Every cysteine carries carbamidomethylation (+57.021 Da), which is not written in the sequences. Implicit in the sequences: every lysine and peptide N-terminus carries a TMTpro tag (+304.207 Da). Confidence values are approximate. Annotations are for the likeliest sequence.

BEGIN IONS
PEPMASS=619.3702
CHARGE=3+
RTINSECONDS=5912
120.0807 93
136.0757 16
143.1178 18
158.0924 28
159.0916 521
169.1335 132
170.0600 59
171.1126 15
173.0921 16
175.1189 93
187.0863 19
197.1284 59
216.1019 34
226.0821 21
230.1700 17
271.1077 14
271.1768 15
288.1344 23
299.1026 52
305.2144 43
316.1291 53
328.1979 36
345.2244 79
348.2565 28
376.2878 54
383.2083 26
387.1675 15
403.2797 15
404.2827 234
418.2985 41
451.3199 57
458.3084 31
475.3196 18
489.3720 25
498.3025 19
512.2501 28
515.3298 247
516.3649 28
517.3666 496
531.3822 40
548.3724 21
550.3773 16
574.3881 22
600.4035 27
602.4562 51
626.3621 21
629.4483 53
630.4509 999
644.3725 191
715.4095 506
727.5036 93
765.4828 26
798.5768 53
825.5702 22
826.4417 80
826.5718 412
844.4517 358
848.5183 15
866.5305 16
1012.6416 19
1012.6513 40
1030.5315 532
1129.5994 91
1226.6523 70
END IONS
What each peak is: 175.1189 -> y1 +R; 345.2244 -> y3 +GL; 458.3084 -> y4 +L; 515.3298 -> y5 +G; 644.3725 -> y6 +E; 715.4095 -> y7 +A; 844.4517 -> y8 +E; 1030.5315 -> y9 +W; 1129.5994 -> y10 +V; 1226.6523 -> y11 +P; 404.2827 -> b1 +V; 517.3666 -> b2 +L; 630.4509 -> b3 +L; 727.5036 -> b4 +P; 826.5718 -> b5 +V; 1012.6513 -> b6 +W; 158.0924 -> y1-NH3; 271.1768 -> y2-NH3; 328.1979 -> y3-NH3; 498.3025 -> y5-NH3; 626.3621 -> y6-H2O; 826.4417 -> y8-H2O; 376.2878 -> a1; 489.3720 -> a2; 602.4562 -> a3; 798.5768 -> a5; 143.1178 -> GL-CO internal; 169.1335 -> PV-CO internal; 171.1126 -> GL internal; 197.1284 -> PV internal; 288.1344 -> WE-CO internal; 316.1291 -> WE internal; 383.2083 -> PVW internal; 387.1675 -> WEA internal; 512.2501 -> PVWE internal; 159.0916 -> W immonium; 305.2144 -> cleaved tag
Peptide candidates:
#1 VLLPVWEAEGLGLR [99%]
Mods: only the fixed ones | Theoretical neutral mass: 1855.0892 Da | Intensity explained: 88% | Bonds covered: 12 of 13 | Source protein: E3 ubiquitin-protein ligase HECTD3 (Hectd3, F1LVZ9) | Species: Rattus norvegicus | Order not fixed by the main ion series: G12-L13

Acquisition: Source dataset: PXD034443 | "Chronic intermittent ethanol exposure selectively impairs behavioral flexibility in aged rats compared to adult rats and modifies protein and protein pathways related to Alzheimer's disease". The biological material was derived from Rattus norvegicus. Sample conditions: material: hippocampus; time: aged (70 weeks old at start); tmt mix: ethanol gavage and water gavage rats; fraction: 15. The protease here was trypsin. These spectra were measured on Q Exactive HF.